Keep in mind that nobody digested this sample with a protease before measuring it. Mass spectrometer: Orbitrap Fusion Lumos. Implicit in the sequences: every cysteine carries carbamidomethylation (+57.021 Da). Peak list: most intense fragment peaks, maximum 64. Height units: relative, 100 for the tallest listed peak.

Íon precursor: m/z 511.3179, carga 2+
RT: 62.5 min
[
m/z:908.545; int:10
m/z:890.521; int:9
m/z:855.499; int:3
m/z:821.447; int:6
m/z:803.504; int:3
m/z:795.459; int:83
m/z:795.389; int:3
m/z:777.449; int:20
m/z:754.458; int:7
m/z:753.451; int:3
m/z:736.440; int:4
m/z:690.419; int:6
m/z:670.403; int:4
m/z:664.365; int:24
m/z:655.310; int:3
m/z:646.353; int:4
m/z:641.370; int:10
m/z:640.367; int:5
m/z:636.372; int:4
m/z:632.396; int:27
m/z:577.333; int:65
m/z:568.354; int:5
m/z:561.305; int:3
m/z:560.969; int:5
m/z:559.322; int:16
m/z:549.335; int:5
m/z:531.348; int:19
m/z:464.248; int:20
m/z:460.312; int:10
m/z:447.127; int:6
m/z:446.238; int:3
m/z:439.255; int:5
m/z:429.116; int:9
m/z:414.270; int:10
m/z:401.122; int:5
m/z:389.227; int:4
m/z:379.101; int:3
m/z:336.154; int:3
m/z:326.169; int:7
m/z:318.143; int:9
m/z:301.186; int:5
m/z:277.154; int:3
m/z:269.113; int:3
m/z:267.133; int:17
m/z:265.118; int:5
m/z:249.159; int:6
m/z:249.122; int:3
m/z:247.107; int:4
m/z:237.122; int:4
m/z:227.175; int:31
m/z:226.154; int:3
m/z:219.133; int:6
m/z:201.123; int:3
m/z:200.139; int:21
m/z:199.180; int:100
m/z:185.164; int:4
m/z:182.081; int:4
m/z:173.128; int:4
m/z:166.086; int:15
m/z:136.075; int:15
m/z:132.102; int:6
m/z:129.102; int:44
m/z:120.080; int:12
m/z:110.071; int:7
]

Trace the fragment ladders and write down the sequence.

A neutral mass of 1020.621 Da follows from the precursor at m/z 511.3179 with charge 2+.

y series, reading in from the C-terminus, initial value water plus a proton (19.018):
y1 132.102: +113.084 = L/I
y2 219.133: +87.031 = S
y4 460.312: +241.179 = maybe K + L/I; order not shown
y5 531.348: +71.036 = A
y6 632.396: +101.048 = T
y7 795.459: +163.063 = Y
y8 908.545: +113.086 = L/I
Intact peptide (MH+) less the final y ion: 113.08 = L/I

b ions: N-terminus first, starting mass one proton (1.007):
b2 227.175: +226.168 = perhaps L/I + L/I
b(n) 690.419: +463.244 = a gap, left open
b(n) 803.504: +113.085 = L/I
Step from the final b ion to the whole peptide (MH+ - H2O): 200.11 = maybe L/I + S, or T + V; order not shown

Given the precursor mass, the b ion at 690.419 and the y ion at 460.312 break bonds that are 128.10 apart: K

Matched peptide: IIYTAKISL. Calculated mass: 1020.622 Da. The mass differences alone cannot distinguish L from I.

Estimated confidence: secure, 99%
Ion assignments: y1 (132.102), imm. Y (136.075), a2 (199.180), internal-AK (200.139), y2-H2O (201.123), y2 (219.133), b2 (227.175), internal-YT-CO (237.122), internal-YT-H2O (247.107), internal-IY-CO (249.159), internal-YT (265.118), internal-IY (277.154), internal-TAK (301.186), internal-YTA-H2O (318.143), internal-YTA (336.154), y7-H2O++ (389.227), internal-TAKI (414.270), y4 (460.312), internal-YTAK (464.248), y5 (531.348), y6 (632.396), b6 (690.419), y7-H2O (777.449), y7 (795.459), b7 (803.504), y8 (908.545)